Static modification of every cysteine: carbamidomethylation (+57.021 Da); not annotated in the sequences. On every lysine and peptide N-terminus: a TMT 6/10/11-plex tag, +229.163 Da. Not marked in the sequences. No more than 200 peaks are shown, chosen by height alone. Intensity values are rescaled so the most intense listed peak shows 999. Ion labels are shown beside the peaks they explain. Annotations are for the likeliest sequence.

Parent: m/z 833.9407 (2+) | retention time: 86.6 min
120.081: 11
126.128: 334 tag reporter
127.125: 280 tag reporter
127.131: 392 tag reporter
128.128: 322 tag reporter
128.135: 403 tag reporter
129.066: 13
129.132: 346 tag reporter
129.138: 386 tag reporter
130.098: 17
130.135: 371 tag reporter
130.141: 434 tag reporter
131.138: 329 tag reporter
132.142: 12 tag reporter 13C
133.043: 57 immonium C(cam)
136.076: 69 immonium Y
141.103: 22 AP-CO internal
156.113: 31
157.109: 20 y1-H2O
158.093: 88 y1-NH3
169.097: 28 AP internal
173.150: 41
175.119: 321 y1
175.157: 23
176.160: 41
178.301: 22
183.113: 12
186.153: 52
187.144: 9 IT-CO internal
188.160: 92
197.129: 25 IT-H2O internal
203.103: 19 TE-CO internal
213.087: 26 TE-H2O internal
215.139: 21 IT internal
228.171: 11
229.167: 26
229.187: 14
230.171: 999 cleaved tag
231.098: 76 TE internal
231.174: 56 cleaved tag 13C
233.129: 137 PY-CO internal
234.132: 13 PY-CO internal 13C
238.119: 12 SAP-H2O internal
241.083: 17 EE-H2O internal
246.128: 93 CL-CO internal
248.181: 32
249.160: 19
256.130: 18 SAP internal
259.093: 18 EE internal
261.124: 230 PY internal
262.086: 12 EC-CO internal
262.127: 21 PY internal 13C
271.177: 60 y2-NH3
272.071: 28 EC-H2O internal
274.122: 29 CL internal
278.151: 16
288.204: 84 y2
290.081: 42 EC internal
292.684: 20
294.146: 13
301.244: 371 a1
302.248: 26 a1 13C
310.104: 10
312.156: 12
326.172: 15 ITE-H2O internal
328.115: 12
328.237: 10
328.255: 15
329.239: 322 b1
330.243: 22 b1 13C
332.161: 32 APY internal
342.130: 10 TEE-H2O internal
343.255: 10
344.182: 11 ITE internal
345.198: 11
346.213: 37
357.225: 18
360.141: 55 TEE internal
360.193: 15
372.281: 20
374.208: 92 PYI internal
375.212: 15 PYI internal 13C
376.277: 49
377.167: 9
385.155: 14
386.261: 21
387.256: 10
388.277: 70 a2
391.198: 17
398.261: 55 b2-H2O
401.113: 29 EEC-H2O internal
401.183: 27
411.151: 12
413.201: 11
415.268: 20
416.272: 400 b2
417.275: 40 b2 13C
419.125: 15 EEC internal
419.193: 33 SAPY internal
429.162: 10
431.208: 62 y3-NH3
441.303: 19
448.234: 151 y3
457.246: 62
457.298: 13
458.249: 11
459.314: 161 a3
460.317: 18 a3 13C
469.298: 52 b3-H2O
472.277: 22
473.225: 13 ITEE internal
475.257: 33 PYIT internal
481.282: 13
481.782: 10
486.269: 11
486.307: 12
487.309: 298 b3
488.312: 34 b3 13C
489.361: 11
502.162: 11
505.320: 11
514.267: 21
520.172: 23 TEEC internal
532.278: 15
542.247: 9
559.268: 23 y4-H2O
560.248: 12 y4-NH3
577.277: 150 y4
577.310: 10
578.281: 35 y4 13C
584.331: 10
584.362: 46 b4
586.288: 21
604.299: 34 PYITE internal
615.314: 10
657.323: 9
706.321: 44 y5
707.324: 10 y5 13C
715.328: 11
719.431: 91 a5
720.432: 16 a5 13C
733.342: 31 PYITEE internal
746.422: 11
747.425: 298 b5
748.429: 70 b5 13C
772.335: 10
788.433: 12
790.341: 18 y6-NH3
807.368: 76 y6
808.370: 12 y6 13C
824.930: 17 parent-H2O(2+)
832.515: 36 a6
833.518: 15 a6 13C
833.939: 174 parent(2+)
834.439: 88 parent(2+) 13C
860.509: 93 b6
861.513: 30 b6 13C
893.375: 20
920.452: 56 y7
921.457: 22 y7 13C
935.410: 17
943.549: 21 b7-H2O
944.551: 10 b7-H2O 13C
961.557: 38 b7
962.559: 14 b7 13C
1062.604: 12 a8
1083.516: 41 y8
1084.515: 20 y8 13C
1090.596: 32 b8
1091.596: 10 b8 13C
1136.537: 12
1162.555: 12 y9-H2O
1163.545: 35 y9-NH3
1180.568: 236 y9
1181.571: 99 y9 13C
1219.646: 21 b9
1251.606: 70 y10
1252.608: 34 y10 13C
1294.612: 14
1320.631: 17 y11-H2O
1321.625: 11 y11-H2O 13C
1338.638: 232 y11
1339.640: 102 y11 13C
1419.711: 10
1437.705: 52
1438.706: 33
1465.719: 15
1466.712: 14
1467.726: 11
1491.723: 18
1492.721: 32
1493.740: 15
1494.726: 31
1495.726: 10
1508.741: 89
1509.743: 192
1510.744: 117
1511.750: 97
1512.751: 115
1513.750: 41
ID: VSAPYITEECLR (confidence 99%)
Modifications: only the fixed ones; Chemical formula: C70[13C]4H120N17[15N]O23S; Monoisotopic mass: 1665.8599 Da; Mass error: +4.2 ppm; Bond coverage: 11 of 11; Protein match: Ubiquitin-protein ligase E3C (Ube3c, Q80U95); Protein positions: 386-397; Protein's organism: Mus musculus; Observed mass: 1665.867 Da; Residues the ladder does not order: none

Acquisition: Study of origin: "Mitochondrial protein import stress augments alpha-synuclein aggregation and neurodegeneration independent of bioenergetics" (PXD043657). This sample is of Mus musculus origin. Conditions of this sample: material: spinal cord, Triton X-100 insoluble fraction; extract: 0.5% Triton X-100 insoluble fraction. The digest was prepared with trypsin. MS instrument: Orbitrap Fusion Lumos.